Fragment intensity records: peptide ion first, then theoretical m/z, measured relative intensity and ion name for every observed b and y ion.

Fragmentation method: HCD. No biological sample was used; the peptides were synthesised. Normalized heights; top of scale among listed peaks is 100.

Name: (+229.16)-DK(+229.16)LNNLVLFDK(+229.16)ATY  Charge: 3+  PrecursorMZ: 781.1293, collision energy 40
182.081 2 y1
283.129 2 y2
345.197 10 b1
351.731 6 b2 2+
408.273 5 b3 2+
465.295 26 b4 2+
522.316 100 b5 2+
578.858 62 b6 2+
628.392 29 b7 2+
684.934 8 b8 2+
702.455 3 b2
711.424 19 y4
815.539 2 b3
815.982 3 b10 2+
826.451 7 y5
929.582 2 b4
973.519 13 y6
1043.625 7 b5
1086.603 12 y7
1156.709 4 b6
1185.672 5 y8
1255.777 2 b7

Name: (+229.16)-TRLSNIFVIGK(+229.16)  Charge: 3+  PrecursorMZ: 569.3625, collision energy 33
244.163 2 b2 2+
273.694 6 y3 2+
300.705 2 b3 2+
323.228 2 y4 2+
376.276 10 y1
401.243 14 b5 2+
433.297 80 y2
457.785 28 b6 2+
531.319 96 b7 2+
546.381 87 y3
580.853 100 b8 2+
637.395 32 b9 2+
645.450 39 y4
665.906 4 b10 2+
792.518 15 y5
801.478 4 b5
905.602 2 y6
914.562 8 b6
1061.630 8 b7
1160.699 9 b8

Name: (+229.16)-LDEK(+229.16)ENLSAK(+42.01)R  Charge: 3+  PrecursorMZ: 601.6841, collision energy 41
175.119 100 y1
343.254 26 b1
345.224 11 y2
416.262 12 y3
458.281 80 b2
472.794 20 b4 2+
503.294 31 y4
537.316 26 b5 2+
587.324 19 b3
594.337 73 b6 2+
608.864 15 y8 2+
616.378 21 y5
650.879 23 b7 2+
673.385 40 y9 2+
694.395 36 b8 2+
729.914 11 b9 2+
730.421 42 y6
730.899 21 y10 2+
859.463 19 y7
1187.667 6 b6